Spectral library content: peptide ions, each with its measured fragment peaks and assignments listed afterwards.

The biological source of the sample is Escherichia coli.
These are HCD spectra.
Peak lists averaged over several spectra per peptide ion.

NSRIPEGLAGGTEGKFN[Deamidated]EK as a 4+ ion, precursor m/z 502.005
143.119	33	?
147.114	38	y1
167.082	19	?
171.114	23	?
175.092	29	?
175.120	36	?
183.151	37	?
186.125	13	?
195.077	38	?
203.086	14	?
204.135	19	?
223.156	13	?
227.104	14	?
235.121	13	?
236.626	14	?
239.116	22	?
251.152	24	?
258.147	42	y2-H2O
259.075	20	?
259.138	19	?
266.127	37	?
269.162	27	?
276.158	51	y2
301.190	47	?
303.179	37	?
314.653	51	?
332.698	15	?
352.697	13	?
358.187	34	b3
363.181	31	?
377.699	13	b7++
387.135	23	?
389.134	15	?
389.252	23	?
391.185	17	y3
406.227	13	?
420.238	17	?
450.250	34	?
451.253	39	?
452.717	16	?
460.739	37	?
471.277	36	b4
477.237	18	y8++
492.737	90	?
496.604	100	?
500.243	21	?
505.322	15	?
505.745	15	y9++
528.255	36	?
533.766	22	?
534.261	48	y10++
569.284	28	?
569.779	60	y11++
593.239	22	?
593.741	24	?
594.240	36	?
597.319	25	?
598.321	32	?
610.384	34	?
611.768	23	?
615.425	13	?
628.298	18	?
629.301	26	?
630.846	22	?
632.770	14	?
634.355	64	?
649.786	17	?
650.284	19	?
650.784	33	?
657.298	41	?
663.388	61	?
664.392	63	?
668.309	15	?
674.805	22	?
684.877	74	?
687.817	20	?
689.870	39	?
696.353	15	?
696.822	52	?
697.367	25	b6
709.356	16	?
716.300	23	?
722.386	19	?
723.375	28	y6
725.375	27	b15-H2O++
726.384	38	?
737.361	22	b7-NH3
752.483	17	?
754.388	80	b7
786.342	14	?
792.358	15	?
839.464	17	?
852.422	17	y7
863.393	19	?
867.472	15	b8
881.524	15	?
1048.415	14	?
1049.419	17	?
1050.419	18	?
1067.510	14	y10
Estimated confidence: very high

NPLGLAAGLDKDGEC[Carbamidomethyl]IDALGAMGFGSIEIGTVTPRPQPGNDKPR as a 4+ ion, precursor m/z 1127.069
308.161	9	b3-NH3
325.187	19	b3
365.182	10	b4-NH3
382.209	16	b4
400.267	48	y3
467.299	6	a5
478.267	10	b5-NH3
495.293	17	b5
549.304	9	b6-NH3
566.331	24	b6
620.341	9	b7-NH3
637.368	20	b7
694.390	8	b8
756.364	7	b15++
807.473	10	b9
810.437	16	y15++
866.977	13	y16++
870.418	22	b17++
905.938	17	b18++
922.493	8	b10
931.500	18	y17++
988.041	11	y18++
990.990	9	b20++
1027.506	7	?
1031.558	16	y19++
1060.068	52	y20++
1103.475	7	?
1134.102	33	?
1153.600	8	y22-NH3++
1162.116	100	y22++
1227.638	51	y23++
1263.155	24	y24++
1283.153	8	y25-NH3++
1290.634	12	?
1291.660	96	y25++
1314.312	10	?
1337.993	10	?
1348.209	18	y26++
1351.682	9	b14
1383.722	12	y27++
1394.701	14	?
1441.233	14	y28++
1923.948	7	b19
Estimated confidence: very high